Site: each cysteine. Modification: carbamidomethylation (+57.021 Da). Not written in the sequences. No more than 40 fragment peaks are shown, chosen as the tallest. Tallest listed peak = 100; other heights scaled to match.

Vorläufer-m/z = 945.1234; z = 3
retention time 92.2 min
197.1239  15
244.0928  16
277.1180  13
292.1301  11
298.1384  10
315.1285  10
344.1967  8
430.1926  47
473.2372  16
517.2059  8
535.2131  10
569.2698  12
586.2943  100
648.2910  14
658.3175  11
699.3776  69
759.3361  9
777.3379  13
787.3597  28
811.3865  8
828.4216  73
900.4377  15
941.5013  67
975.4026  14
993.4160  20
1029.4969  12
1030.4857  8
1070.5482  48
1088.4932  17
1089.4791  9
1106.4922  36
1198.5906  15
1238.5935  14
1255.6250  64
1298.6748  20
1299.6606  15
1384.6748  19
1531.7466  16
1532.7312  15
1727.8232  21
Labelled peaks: y4 = 430.1926, y5 +R = 586.2943, y6 +I = 699.3776, y7 +E = 828.4216, y8 +L = 941.5013, y9 +E = 1070.5482, y10 +Q = 1198.5906, y11 +G = 1255.6250, y12 +E = 1384.6748, y13 +F = 1531.7466, b2 +TW(+3.99) = 292.1301, b4 +QD = 535.2131, b5 +I = 648.2910, b6 +E = 777.3379, b8 +SE = 993.4160, b9 +L = 1106.4922, y2-H2O = 244.0928, y3-H2O = 315.1285, y5-NH3 = 569.2698, y7-NH3 = 811.3865, y11-NH3 = 1238.5935, b4-H2O = 517.2059, b6-H2O = 759.3361, b8-H2O = 975.4026, b9-H2O = 1088.4932, b9-NH3 = 1089.4791, internal FE = 277.1180, internal PAE = 298.1384, internal PVF = 344.1967, internal PVFE = 473.2372, internal PVFEGQ = 658.3175
Match: TW(+3.99)QDIESELPVFEGQELEIRPAEN
Chance of being right: 0.85
Chemical formula: C124H189N31O45 | Theoretical neutral mass: 2832.3454 Da | Species: Sordaria macrospora | Precursor neutral mass: 2832.348 Da | Order not shown by the fragments: T1-W2, Q3-D4, S7-E8, P10-V11, P21-N24

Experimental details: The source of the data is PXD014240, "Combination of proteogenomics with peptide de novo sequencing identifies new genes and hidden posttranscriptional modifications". Source species: Sordaria macrospora. Conditions of this sample: strain: R19027 (wild type); genotype: wild type; genome: PRJNA391581; material: mycelium; time: 7 days; medium: BMM liquid medium; method: trypsin digestion, pH 8. Enzyme: trypsin.